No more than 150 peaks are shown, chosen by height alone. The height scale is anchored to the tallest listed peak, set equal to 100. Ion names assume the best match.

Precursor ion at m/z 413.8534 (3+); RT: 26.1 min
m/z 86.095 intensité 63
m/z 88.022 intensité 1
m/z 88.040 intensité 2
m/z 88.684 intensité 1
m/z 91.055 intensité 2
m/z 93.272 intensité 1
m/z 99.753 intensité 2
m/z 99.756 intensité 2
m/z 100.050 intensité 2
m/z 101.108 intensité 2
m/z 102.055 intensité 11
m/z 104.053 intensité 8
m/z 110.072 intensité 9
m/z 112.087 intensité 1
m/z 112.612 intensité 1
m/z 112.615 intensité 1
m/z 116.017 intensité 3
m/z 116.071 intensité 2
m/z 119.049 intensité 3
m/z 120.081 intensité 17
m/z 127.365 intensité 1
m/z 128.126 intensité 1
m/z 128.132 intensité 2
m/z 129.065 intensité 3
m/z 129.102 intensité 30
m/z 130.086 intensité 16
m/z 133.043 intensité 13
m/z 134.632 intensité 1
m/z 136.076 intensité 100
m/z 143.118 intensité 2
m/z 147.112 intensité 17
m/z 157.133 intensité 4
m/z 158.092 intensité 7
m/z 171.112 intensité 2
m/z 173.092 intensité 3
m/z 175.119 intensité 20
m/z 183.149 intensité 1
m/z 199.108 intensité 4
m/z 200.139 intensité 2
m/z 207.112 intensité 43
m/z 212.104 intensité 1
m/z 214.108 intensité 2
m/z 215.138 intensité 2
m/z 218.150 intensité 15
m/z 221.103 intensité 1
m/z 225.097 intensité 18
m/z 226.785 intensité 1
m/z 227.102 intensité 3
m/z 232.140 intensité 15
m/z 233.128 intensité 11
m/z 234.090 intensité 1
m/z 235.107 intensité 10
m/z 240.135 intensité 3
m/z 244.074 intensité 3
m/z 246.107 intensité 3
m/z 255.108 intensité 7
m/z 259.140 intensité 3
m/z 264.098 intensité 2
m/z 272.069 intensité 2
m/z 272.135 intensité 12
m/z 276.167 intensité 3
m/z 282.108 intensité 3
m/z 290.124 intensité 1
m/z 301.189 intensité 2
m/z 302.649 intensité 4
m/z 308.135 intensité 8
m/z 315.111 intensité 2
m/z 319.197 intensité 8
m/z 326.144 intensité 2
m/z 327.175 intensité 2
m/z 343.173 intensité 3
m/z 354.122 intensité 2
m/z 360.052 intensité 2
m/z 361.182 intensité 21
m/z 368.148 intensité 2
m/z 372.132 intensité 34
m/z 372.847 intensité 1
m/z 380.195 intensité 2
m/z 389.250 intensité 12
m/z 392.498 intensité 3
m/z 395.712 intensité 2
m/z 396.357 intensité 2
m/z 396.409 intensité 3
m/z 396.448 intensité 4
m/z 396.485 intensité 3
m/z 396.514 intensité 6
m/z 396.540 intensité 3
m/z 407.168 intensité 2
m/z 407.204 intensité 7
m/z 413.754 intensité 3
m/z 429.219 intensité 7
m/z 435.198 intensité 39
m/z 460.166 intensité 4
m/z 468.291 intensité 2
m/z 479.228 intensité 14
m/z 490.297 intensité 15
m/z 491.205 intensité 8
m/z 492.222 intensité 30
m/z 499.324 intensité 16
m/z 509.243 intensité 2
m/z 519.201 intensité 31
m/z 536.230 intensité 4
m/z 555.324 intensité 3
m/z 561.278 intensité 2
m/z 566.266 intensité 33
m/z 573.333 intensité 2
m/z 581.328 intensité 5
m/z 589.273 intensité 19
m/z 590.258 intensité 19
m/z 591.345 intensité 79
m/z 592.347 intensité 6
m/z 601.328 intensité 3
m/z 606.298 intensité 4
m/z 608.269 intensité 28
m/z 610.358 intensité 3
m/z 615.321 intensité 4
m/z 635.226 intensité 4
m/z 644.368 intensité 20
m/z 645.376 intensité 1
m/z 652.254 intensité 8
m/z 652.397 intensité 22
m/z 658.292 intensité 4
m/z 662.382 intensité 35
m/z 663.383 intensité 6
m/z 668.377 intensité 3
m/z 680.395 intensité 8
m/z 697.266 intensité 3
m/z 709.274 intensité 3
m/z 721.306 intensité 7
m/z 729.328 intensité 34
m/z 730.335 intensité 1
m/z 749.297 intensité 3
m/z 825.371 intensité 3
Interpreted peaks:
* 147.112 = y1 +K
* 218.150 = y2 +A
* 319.197 = y3 +T
* 479.228 = y4 +C[Carbamidomethyl]
* 608.269 = y5 +E
* 361.182 = y6²⁺ +I
* 225.097 = b2 +SH
* 372.132 = b3 +M[Oxidation]
* 519.201 = b4 +F
* 129.102 = y1-H2O
* 130.086 = y1-NH3
* 200.139 = y2-H2O
* 301.189 = y3-H2O
* 590.258 = y5-H2O
* 308.135 = b3-CH4SO
* 354.122 = b3-H2O
* 491.205 = a4
* 86.095 = imm. L/I
* 101.108 = imm. K
* 102.055 = imm. E
* 104.053 = imm. M
* 110.072 = imm. H
* 120.081 = imm. F
* 133.043 = imm. C(cam)
Match: SHM[Oxidation]FIEC[Carbamidomethyl]TAK
Conf.: very strong, 99%
PTMs: oxidation on M3 and carbamidomethylation on C7
Elemental formula: C52H82N14O17S2
Error: -3.2 ppm
Share of listed intensity explained: 32%
Bond coverage: 8 of 9
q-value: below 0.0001
Species: Schistosoma mansoni
Measured neutral mass: 1238.538 Da
Order taken from the database: S1-H2
Probable co-eluting peptide: DRYPGC[Carbamidomethyl]MEGR [z=3] - y1 175.119, y2 232.140, b2 272.135, b3 435.198, y4 492.222, b5 589.273, y5 652.254, y6 709.274, b6 749.297

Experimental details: Source species: Schistosoma mansoni. Reanalysis of shotgun proteomics data from dissected esophageal fragments of adult Schistosoma mansoni worms, aimed at characterising esophageal gland proteins (such as MEG proteins) as potential vaccine antigens. The original design compared esophageal fragments with the posterior male body as a reference proteome. Dissected worm fragments were sonicated, denatured with RapiGest, reduced, alkylated and trypsin-digested; 700 ng of peptides per run were separated over a 90 min gradient on a Q Exactive HF in positive mode with Top16 DDA. Recorded for this sample: material: esophageal fragment of adult worm; time: adult, 45 days after mouse infection. The proteins were cleaved with trypsin. Note that the instrument was Q Exactive HF.